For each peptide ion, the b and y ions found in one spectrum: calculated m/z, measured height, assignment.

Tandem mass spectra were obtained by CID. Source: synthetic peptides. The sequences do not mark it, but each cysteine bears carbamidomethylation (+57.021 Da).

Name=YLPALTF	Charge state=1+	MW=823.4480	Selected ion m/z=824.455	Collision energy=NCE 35
#m/z  height  ion
380.218  1  y3
445.245  11  b4
548.308  100  y5
558.329  40  b5
659.376  51  b6

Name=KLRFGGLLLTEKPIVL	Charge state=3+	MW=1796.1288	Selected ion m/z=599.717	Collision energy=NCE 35
#m/z  height  ion
231.170  2  y2
386.745  3  b7 2+
441.307  4  y4
443.287  21  b8 2+
456.792  1  y8 2+
499.829  22  b9 2+
513.334  2  y9 2+
550.353  25  b10 2+
569.402  4  y5
614.874  7  b11 2+
678.922  3  b12 2+
698.445  7  y6
772.483  3  b7
778.482  2  y14 2+
783.990  36  b14 2+
799.492  17  y7
833.524  100  b15 2+
835.024  21  y15 2+
885.567  6  b8
912.576  7  y8
998.651  2  b9

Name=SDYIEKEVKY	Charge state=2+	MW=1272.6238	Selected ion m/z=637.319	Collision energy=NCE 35
#m/z  height  ion
182.081  2  y1
203.066  2  b2
310.176  23  y2
366.130  39  b3
368.679  2  b6 2+
409.245  28  y3
433.201  5  b7 2+
454.758  7  y7 2+
479.214  10  b4
482.735  2  b8 2+
536.290  99  y8 2+
538.287  15  y4
546.782  26  b9 2+
593.803  6  y9 2+
608.256  16  b5
666.382  25  y5
736.351  6  b6
795.425  42  y6
865.394  47  b7
908.509  24  y7
964.462  100  b8
1071.572  5  y8
1092.557  12  b9

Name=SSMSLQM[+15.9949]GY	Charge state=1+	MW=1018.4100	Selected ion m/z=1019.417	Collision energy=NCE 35
#m/z  height  ion
386.138  25  y3
393.144  3  b4
506.228  13  b5
514.197  93  y4
627.281  34  y5
634.286  37  b6
714.313  71  y6
781.322  100  b7
838.343  85  b8
845.353  77  y7
932.385  3  y8

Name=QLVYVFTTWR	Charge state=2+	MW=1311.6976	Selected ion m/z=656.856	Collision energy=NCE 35
#m/z  height  ion
242.150  8  b2
341.218  17  b3
361.198  12  y2
462.246  17  y3
486.751  8  y7 2+
504.282  8  b4
563.294  42  y4
603.350  17  b5
710.362  100  y5
750.419  4  b6
809.430  42  y6
972.494  54  y7
1071.562  29  y8

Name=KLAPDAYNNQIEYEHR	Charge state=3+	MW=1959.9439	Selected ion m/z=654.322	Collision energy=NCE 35
#m/z  height  ion
242.186  3  b2
302.646  2  y4 2+
312.178  9  y2
313.223  13  b3
367.167  3  y5 2+
423.709  9  y6 2+
441.220  8  y3
487.738  2  y7 2+
494.248  11  b9 2+
525.303  7  b5
544.760  8  y8 2+
558.278  21  b10 2+
596.340  7  b6
601.781  6  y9 2+
604.284  26  y4
614.820  11  b11 2+
679.341  6  b12 2+
683.313  4  y10 2+
718.831  18  y11 2+
733.326  62  y5
759.404  10  b7
760.873  4  b13 2+
776.345  4  y12 2+
824.871  100  y13 2+
846.410  42  y6
860.390  89  y14 2+
873.446  8  b8
893.923  9  b15 2+
916.932  90  y15 2+
974.469  5  y7
987.489  6  b9
1088.512  2  y8
1115.548  11  b10
1202.555  1  y9
1228.632  3  b11
1357.675  2  b12

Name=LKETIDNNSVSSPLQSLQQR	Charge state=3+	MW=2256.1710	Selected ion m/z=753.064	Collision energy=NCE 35
#m/z  height  ion
242.186  2  b2
303.178  11  y2
316.180  1  y5 2+
371.229  7  b3
380.209  5  y6 2+
431.236  34  y3
436.751  2  y7 2+
472.277  4  b4
485.277  70  y8 2+
508.256  5  b9 2+
528.793  35  y9 2+
544.320  34  y4
557.791  9  b10 2+
572.309  23  y10 2+
585.361  11  b5
601.307  7  b11 2+
621.844  12  y11 2+
631.352  82  y5
644.823  16  b12 2+
665.360  6  y12 2+
693.349  8  b13 2+
700.388  10  b6
722.381  7  y13 2+
759.411  36  y6
779.403  7  y14 2+
814.430  29  b7
836.916  15  y15 2+
857.436  13  b16 2+
872.495  15  y7
893.458  4  y16 2+
913.978  19  b17 2+
928.473  5  b8
943.982  3  y17 2+
969.548  100  y8
978.008  20  b18 2+
1008.503  6  y18 2+
1015.505  12  b9
1042.037  14  b19 2+
1056.580  21  y9
1072.551  1  y19 2+
1114.574  30  b10
1143.612  49  y10
1201.606  15  b11
1242.680  4  y11
1288.638  30  b12
1498.775  2  b14

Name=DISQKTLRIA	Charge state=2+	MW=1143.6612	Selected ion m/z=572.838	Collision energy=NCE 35
#m/z  height  ion
229.118  15  b2
316.150  5  b3
359.240  16  y3
444.209  4  b4
458.782  99  y8 2+
471.772  46  b8 2+
472.324  54  y4
515.324  100  y9 2+
528.314  28  b9 2+
573.372  25  y5
673.352  7  b6
701.467  67  y6
786.436  4  b7
829.525  16  y7
916.557  33  y8
942.537  3  b8

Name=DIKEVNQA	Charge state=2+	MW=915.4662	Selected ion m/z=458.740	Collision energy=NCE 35
#m/z  height  ion
218.114  7  y2
229.118  33  b2
332.156  45  y3
350.187  6  b6 2+
357.213  11  b3
401.227  3  y7 2+
414.217  100  b7 2+
431.225  3  y4
486.256  3  b4
560.267  15  y5
585.324  60  b5
688.362  66  y6
699.367  20  b6
827.426  4  b7